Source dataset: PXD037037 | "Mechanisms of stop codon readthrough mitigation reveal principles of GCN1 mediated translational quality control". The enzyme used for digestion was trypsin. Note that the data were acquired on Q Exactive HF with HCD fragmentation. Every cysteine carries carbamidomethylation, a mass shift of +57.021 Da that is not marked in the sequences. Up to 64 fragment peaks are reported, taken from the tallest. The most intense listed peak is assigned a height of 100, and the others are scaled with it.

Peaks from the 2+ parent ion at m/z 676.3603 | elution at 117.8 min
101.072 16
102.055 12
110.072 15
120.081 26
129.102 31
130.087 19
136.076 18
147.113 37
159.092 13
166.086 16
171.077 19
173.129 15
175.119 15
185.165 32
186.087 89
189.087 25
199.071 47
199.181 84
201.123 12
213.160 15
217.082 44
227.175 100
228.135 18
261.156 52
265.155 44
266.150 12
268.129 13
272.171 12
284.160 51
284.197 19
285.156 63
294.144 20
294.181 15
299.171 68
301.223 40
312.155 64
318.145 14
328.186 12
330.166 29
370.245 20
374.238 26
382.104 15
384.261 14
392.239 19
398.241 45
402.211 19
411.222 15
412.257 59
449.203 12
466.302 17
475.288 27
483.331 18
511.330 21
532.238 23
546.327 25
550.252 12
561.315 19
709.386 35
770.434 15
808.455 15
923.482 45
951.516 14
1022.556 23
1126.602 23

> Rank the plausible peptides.
1. ESIVDVYATINK [99%]

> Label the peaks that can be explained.
- 147.113: y1
- 261.156: y2
- 374.238: y3
- 475.288: y4
- 546.327: y5
- 709.386: y6
- 808.455: y7
- 923.482: y8
- 1022.556: y9
- 217.082: b2
- 330.166: b3
- 129.102: y1-H2O
- 130.087: y1-NH3
- 199.071: b2-H2O
- 312.155: b3-H2O
- 411.222: b4-H2O
- 102.055: a1
- 189.087: a2
- 328.186: internal-IVD
- 449.203: internal-DVYA
- 136.076: immonium Y

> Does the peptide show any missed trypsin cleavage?
No site was missed.

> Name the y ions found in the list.
y1, y2, y3, y4, y5, y6, y7, y8 and y9.

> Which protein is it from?
Aspartate--tRNA ligase, cytoplasmic (dars-1, Q03577, Caenorhabditis elegans), residues 135 to 146.